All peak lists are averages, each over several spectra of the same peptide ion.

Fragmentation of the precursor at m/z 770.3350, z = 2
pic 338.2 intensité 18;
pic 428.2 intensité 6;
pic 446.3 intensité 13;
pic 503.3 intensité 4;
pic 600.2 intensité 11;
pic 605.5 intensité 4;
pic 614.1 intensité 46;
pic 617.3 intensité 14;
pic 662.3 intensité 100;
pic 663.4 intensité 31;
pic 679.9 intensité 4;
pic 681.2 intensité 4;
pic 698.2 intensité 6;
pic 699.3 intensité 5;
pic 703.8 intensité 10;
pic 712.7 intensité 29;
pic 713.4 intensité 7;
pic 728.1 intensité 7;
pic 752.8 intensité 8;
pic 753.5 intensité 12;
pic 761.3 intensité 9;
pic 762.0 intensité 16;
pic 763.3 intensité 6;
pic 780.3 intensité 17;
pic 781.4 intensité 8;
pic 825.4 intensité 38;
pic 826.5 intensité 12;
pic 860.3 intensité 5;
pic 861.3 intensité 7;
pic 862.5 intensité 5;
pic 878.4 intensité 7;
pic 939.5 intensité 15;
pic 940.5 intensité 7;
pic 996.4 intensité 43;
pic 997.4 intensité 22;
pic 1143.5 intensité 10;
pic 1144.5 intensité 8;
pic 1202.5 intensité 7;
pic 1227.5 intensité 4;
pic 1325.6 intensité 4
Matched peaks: 662.3 y5 | 614.1 y10-H2O++ | 996.4 y8 | 825.4 y6 | 663.4 y5 isotope | 997.4 y8 isotope | 338.2 y2 | 780.3 b7-H3PO4 | 939.5 y7 | 617.3 b6-H3PO4 | 446.3 b4-H3PO4 | 826.5 y6 isotope | 1143.5 y9 | 761.3 prec-H2O++ | 1144.5 y9 isotope | 781.4 b7-H3PO4 isotope | 1202.5 b10 | 878.4 b7 | 940.5 y7 isotope | 861.3 b7-NH3 | 698.2 b6-NH3 | 860.3 b7-H2O | 1227.5 y10-NH3 | 679.9 y11++ | 503.3 b5-H3PO4
Candidates:
* T(+79.97)NTFGNYPNIYR	weak
* TNT(+79.97)FGNYPNIYR	very weak

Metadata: The sample was taken from Plasmodium falciparum. The peptide ions were fragmented by CID. Fragment m/z values are accurate only to about 0.5.